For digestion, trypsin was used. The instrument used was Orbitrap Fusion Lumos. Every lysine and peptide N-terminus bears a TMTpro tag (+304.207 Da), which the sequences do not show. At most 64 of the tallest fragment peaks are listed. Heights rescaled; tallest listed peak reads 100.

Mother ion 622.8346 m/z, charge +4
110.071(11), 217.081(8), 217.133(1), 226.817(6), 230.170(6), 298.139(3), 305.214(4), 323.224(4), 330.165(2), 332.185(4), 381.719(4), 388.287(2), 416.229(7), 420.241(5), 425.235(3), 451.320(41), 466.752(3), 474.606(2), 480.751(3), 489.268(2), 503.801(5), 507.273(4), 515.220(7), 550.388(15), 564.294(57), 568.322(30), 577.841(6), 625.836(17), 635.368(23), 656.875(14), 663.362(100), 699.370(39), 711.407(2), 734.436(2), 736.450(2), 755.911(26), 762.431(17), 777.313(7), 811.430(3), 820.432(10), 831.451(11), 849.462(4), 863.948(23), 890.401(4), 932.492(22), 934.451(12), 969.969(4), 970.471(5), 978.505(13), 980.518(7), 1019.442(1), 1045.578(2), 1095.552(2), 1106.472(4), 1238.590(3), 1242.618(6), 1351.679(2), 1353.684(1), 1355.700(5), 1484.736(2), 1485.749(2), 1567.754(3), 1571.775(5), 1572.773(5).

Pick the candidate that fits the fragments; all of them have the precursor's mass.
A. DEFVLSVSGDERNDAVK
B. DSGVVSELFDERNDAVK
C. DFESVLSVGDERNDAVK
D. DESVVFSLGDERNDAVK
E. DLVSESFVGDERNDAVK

Choose B, DSGVVSELFDERNDAVK.

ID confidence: very high
Marked peaks: 217.081 (internal-SE) | 305.214 (intact tag) | 330.165 (internal-SEL) | 420.241 (b1) | 451.320 (y1) | 503.801 (y6^2) | 507.273 (b2) | 515.220 (internal-DERN) | 550.388 (y2) | 564.294 (b3) | 568.322 (y7^2) | 625.836 (y8^2) | 635.368 (a4) | 663.362 (b4) | 699.370 (y9^2) | 734.436 (a5) | 736.450 (y4) | 755.911 (y10^2) | 762.431 (b5) | 811.430 (y11-18^2) | 820.432 (y11^2) | 831.451 (b6-18) | 849.462 (b6) | 863.948 (y12^2) | 934.451 (b14^2) | 969.969 (b15^2) | 970.471 (b15^2 M+1) | 978.505 (b7) | 1353.684 (b10)